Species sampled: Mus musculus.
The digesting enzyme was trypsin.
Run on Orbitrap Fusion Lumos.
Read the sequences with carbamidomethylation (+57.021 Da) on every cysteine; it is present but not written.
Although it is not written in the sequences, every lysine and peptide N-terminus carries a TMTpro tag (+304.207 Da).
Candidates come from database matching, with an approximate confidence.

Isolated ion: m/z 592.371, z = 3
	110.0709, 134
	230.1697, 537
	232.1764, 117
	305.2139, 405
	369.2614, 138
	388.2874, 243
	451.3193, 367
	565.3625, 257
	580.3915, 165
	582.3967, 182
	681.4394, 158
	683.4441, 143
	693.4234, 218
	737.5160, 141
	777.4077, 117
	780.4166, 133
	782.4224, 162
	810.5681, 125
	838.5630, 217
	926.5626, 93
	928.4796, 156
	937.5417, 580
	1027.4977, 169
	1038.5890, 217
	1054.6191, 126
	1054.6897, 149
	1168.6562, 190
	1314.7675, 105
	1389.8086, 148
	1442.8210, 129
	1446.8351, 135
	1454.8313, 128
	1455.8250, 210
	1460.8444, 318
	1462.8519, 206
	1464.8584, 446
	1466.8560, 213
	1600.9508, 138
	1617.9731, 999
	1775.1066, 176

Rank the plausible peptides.
KTPFQNK (prob. 99%)

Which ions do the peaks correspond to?
451.3193	y1
565.3625	y2
693.4234	y3
937.5417	y5
1038.5890	y6
737.5160	b1
369.2614	b1^2
838.5630	b2
810.5681	a2
1775.1066	precursor
305.2139	whole tag